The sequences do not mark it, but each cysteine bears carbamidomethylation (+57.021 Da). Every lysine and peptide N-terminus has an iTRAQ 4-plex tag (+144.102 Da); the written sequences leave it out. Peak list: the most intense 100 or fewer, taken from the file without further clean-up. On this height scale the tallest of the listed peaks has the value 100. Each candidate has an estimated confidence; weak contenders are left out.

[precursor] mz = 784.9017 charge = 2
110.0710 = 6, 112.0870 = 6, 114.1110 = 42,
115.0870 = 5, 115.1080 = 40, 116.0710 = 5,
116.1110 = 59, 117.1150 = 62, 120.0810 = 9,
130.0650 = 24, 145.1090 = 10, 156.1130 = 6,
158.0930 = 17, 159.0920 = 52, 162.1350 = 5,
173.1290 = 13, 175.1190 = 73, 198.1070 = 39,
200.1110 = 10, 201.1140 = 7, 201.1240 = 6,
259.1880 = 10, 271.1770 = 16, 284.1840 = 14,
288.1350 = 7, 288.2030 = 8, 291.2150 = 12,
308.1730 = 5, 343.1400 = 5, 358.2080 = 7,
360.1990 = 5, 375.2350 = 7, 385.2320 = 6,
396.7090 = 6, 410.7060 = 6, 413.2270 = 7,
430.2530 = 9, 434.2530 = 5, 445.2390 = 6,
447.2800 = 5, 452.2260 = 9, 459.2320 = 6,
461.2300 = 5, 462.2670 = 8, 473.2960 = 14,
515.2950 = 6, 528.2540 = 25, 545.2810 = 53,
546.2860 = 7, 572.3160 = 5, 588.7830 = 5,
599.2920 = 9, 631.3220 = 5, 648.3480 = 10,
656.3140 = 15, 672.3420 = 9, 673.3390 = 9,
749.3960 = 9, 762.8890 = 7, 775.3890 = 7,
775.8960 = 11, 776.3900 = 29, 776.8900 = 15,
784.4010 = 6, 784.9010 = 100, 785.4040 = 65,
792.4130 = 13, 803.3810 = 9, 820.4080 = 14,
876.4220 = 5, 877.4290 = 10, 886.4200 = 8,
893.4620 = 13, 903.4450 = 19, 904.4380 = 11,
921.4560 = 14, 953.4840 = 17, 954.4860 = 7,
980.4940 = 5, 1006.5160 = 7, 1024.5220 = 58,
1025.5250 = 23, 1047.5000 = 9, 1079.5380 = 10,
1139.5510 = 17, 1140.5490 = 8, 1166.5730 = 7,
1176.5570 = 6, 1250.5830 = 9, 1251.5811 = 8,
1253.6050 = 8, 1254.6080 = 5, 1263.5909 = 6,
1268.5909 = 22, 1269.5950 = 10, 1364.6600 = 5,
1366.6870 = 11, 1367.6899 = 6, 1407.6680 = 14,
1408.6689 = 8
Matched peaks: precursor^2 at 784.9010, y1 at 175.1190, precursor^2+i at 785.4040, reporter at 117.1150, reporter at 116.1110, y9 at 1024.5220, b3 at 545.2810, W immonium at 159.0920, reporter at 114.1110, reporter at 115.1080, precursor-NH3^2 at 776.3900, b3-NH3 at 528.2540, y9+i at 1025.5250, y11 at 1268.5909, b7-H2O at 903.4450, y8 at 953.4840, y1-NH3 at 158.0930, y10 at 1139.5510, y2-NH3 at 271.1770, b5-NH3 at 656.3140, precursor-NH3^2+i at 776.8900, b7 at 921.4560, b6 at 820.4080, a6 at 792.4130, int SL-CO at 173.1290, a7 at 893.4620, precursor-H2O^2 at 775.8960, y11+i at 1269.5950, intact tag at 145.1090, y5 at 648.3480, y11-H2O at 1250.5830, b7-H2O^2 at 452.2260, b6-NH3 at 803.3810, y6 at 749.3960, F immonium at 120.0810, b4-NH3 at 599.2920, b2 at 430.2530, y11-H2O+i at 1251.5811, y4 at 462.2670, y2 at 288.2030, y10+i at 1140.5490, b2-NH3 at 413.2270, int TW at 288.1350, y9-H2O at 1006.5160, b3+i at 546.2860, y3-NH3 at 358.2080, y8+i at 954.4860, y3 at 375.2350, int SL at 201.1240, y4-NH3 at 445.2390, b10-H2O at 1263.5909, b9-H2O at 1176.5570, b6^2 at 410.7060, R-NH3 immonium at 112.0870, b7^2 at 461.2300, b9-H2O^2 at 588.7830, y5-NH3 at 631.3220
Possible peptides:
* REDAGFTWSSLR (prob. 99%)
Modified residues: only the fixed ones
Calculated monoisotopic mass: 1567.7865 Da
Mass error: +1.5 ppm
Intensity explained: 75%
Cleavages seen: 10 of 11
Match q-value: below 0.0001
Source protein: Lactotransferrin (Ltf, P08071)
Residues: 459-470
Protein's organism: Mus musculus
Stretches of unproven order: G5-F6

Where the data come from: Derived from Mus musculus. Recorded for this sample: material: sperm; itraq mix: Cmtm4 knockout and wild type. Proteins were cut into peptides with trypsin. Instrument of acquisition: Q Exactive.